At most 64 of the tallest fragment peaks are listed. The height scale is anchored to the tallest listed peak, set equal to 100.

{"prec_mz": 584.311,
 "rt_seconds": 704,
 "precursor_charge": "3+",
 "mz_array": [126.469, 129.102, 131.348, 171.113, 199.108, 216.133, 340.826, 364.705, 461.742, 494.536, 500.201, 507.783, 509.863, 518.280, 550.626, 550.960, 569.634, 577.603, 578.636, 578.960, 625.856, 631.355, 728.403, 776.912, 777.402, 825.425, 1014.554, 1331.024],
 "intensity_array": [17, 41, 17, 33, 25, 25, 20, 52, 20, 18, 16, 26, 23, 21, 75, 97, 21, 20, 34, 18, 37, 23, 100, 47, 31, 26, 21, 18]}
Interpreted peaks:
| m/z | ion |
|---|---|
| 631.355 | y5 |
| 728.403 | y6 +P |
| 364.705 | y6++ |
| 1014.554 | y9 +ASK |
| 507.783 | y9++ |
| 625.856 | y11++ +HV |
| 776.912 | y14++ +NST |
| 518.280 | y14+++ |
| 825.425 | y15++ +P |
| 550.626 | y15+++ |
| 199.108 | b2 +TP |
| 171.113 | a2 |
| 578.636 | precursor-NH3+++ |
| 216.133 | int. SK |
| 550.960 | y15+++ M+1 |
Match: TPNSTHVASKPQLNTR, 90%
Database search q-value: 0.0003; From protein: Remorin_C domain-containing protein (hpo-32, P91017); Protein positions: 207-222; Organism: Caenorhabditis elegans; Measured neutral mass: 1749.911 Da; Stretches of unproven order: N3-T5, H6-V7, A8-K10, Q12-R16

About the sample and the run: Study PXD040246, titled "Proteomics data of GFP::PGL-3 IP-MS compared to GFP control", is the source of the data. The sample originates from Caenorhabditis elegans. Protein cleavage by trypsin. For these measurements the instrument was Orbitrap Exploris 480 and fragmentation was done by HCD.